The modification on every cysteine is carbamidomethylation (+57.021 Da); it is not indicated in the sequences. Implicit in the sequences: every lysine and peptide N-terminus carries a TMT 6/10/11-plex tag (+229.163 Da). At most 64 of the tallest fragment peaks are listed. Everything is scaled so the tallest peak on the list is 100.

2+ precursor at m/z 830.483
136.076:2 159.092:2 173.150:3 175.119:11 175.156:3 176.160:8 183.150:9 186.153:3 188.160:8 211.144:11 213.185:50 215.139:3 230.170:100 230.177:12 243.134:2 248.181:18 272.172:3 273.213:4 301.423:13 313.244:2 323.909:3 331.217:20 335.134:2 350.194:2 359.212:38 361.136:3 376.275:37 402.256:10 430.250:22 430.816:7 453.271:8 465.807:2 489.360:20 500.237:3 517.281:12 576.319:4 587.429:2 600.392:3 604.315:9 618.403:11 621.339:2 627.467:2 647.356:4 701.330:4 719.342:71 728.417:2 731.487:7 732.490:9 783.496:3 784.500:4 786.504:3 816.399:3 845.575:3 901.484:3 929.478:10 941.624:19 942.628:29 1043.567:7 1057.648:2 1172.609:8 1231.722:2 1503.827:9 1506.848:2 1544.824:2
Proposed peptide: EASSDPLLELK (prob. 0.99)
Share of listed intensity explained: 63% | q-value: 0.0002 | Protein match: WD repeat-containing protein 74 (Wdr74, Q8VCG3) | Protein's organism: Mus musculus | Precursor neutral mass: 1658.951 Da
Peak assignments:
- 376.275: y1
- 489.360: y2
- 618.403: y3
- 731.487: y4
- 941.624: y6
- 359.212: b1
- 430.250: b2
- 517.281: b3
- 604.315: b4
- 719.342: b5
- 816.399: b6
- 929.478: b7
- 600.392: y3-H2O
- 701.330: b5-H2O
- 331.217: a1
- 402.256: a2
- 576.319: a4
- 901.484: a7
- 183.150: internal PL-CO
- 211.144: internal PL
- 215.139: internal LE-CO
- 243.134: internal LE
- 361.136: internal ASSD
- 453.271: internal PLLE
- 230.170: cleaved tag

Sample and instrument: Sample origin: Mus musculus. Recorded for this sample: run type: fraction series; material: hippocampus; time: 12 months of age; extract: RIPA-insoluble fraction (8 M urea, 2% SDS); tmt mix: wild type and N40K transgenic; fraction: 33. The protease used was trypsin. Instrument = Q Exactive HF; fragmentation = HCD.